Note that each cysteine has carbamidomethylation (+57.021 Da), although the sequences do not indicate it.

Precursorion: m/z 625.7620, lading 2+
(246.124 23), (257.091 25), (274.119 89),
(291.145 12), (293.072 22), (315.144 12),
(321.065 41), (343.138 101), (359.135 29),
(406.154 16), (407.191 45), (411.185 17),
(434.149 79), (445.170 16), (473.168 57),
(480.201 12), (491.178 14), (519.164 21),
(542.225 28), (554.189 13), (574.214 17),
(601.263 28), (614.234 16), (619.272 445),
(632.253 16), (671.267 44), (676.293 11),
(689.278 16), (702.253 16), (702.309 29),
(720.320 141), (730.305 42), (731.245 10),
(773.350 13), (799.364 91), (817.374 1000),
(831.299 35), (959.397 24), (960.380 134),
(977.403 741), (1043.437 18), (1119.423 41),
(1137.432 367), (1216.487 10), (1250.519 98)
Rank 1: ICCPTPDMEK, probability 99%
Modifications: only the fixed ones
Elemental formula: C50H83N13O18S3
Bond coverage: 6 of 9
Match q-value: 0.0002
Protein match: Zona pellucida sperm-binding protein 3 receptor (Zp3r, Q60736)
Protein positions: 348-357
Observed mass: 1249.509 Da
Annotation: 246.124 is a2, 274.119 is b2, 293.072 is int CC-CO, 321.065 is int CC, 359.135 is int CPT, 406.154 is a3, 407.191 is y3, 411.185 is int PTPD, 434.149 is b3, 445.170 is int TPDM, 473.168 is int PDME, 480.201 is y8-H2O++, 519.164 is int CCPT, 542.225 is int PTPDM, 601.263 is y5-H2O, 614.234 is b5-H2O, 619.272 is y5, 632.253 is b5, 671.267 is int PTPDME, 702.309 is y6-H2O, 720.320 is y6, 799.364 is y7-H2O, 817.374 is y7, 959.397 is y8-H2O, 960.380 is y8-NH3, 977.403 is y8, 1119.423 is y9-H2O, 1137.432 is y9, 1250.519 is p

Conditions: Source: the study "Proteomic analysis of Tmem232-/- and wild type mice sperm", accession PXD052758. The specimen is from Mus musculus. Sample conditions: material: sperm from caudal epididymis; time: 8 weeks old; multiplexed genotypes: Tmem232 knockout and wild type. Protease: trypsin. Spectra were acquired on timsTOF Pro. The peak lists were processed by MaxQuant, which moves fragments of known charge to their 1+ m/z.